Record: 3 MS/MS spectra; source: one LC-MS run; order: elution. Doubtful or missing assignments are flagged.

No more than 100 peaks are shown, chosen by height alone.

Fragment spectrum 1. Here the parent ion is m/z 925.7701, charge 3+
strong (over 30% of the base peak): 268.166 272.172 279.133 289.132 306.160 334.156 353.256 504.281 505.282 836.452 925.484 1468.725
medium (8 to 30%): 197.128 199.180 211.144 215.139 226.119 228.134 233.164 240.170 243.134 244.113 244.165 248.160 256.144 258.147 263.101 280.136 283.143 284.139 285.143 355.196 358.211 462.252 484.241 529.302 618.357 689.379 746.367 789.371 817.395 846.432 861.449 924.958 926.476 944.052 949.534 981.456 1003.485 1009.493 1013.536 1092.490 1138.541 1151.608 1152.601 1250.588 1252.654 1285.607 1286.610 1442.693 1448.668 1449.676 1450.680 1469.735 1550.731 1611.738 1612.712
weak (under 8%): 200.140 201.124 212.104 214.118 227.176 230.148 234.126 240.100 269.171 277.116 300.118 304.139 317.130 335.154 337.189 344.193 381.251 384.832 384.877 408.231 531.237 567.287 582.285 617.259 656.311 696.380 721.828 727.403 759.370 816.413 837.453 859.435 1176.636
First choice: WFILTDNC[Carbamidomethyl]LYYFEYTTDKEPR isolated at M+1, 90%
Theoretical neutral mass: 2773.2734 Da
Intensity explained: 18%
Residues the ladder does not order: W1-F2, I3-L9, T15-E19, P20-R21
Peaks accounted for:
272.172 → y2
306.160 → a2
334.156 → b2
846.432 → y7
1009.493 → y8
1138.541 → y9
1285.607 → y10
1286.610 → y10 isotope
1448.668 → y11
1449.676 → y11 isotope
1450.680 → y11 2nd isotope
1611.738 → y12

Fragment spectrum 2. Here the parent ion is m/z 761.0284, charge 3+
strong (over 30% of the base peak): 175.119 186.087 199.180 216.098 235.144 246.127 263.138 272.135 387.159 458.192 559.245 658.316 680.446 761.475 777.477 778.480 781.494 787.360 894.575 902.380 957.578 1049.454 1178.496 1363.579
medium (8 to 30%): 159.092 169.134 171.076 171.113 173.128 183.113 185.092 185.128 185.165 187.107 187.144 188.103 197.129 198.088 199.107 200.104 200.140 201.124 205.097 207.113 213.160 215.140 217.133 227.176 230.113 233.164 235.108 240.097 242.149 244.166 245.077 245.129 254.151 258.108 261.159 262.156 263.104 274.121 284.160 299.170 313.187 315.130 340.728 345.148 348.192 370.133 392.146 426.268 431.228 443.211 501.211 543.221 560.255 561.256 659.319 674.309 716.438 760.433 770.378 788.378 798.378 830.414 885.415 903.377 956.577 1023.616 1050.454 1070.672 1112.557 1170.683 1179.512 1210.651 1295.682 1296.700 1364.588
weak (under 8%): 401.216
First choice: NTEISFILGQEFDEVTADD[Dehydrated]R, 90%
Theoretical neutral mass: 2280.0546 Da
Intensity explained: 38%
Residues the ladder does not order: N1-T2, E3-L8, G9-Q10
Peaks accounted for:
175.119 → y1
188.103 → a2
198.088 → b2-H2O
216.098 → b2
272.135 → y2
299.170 → int. LGQ
315.130 → int. GQE
348.192 → int. ISF
370.133 → y3-NH3
387.159 → y3
392.146 → int. EFD
458.192 → y4
559.245 → y5
658.316 → y6
659.319 → y6 isotope
674.309 → b6-H2O
787.360 → y7
788.378 → b7-NH3
902.380 → y8
903.377 → y8 isotope
1049.454 → y9
1050.454 → y9 isotope
1178.496 → y10
1363.579 → y12
1364.588 → y12 isotope

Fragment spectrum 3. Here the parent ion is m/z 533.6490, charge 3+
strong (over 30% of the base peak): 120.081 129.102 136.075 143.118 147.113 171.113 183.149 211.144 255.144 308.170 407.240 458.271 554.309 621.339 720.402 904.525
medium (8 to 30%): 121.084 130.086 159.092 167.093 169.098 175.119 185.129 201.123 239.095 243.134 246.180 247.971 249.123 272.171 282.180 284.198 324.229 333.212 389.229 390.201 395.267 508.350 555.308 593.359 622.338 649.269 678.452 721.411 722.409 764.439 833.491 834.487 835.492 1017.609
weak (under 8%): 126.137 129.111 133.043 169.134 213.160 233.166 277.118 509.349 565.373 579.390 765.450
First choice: [Carbamidomethyl]-HLVFPLLEFLSVK, 60%; H[Carbamidomethyl]LVFPLLEFLSVK, 10%; other, 30%
Localization is not certain.
Peaks accounted for for the leading candidate:
120.081 → imm. F
121.084 → imm. F isotope
129.102 → y1-H2O
130.086 → y1-NH3
147.113 → y1
167.093 → a1
246.180 → y2
308.170 → b2
324.229 → int. PLL
333.212 → y3
389.229 → b3-H2O
390.201 → int. LEF
407.240 → b3
554.309 → b4
555.308 → b4 isotope
593.359 → y5
764.439 → b6
835.492 → y7

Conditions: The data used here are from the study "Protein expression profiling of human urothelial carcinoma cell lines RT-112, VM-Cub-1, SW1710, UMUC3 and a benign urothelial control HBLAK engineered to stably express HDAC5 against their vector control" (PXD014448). Material from Homo sapiens was analysed. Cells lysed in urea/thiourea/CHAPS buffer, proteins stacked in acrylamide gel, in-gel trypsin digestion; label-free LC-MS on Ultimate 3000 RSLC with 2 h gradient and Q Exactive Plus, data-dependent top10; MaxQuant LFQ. Experimental condition: strain: RT-112; material: cultured cells; genotype: empty vector control; health: urothelial carcinoma; medium: DMEM GlutaMAX with 10% fetal calf serum. The protease here was trypsin. Tandem mass spectra were obtained by HCD.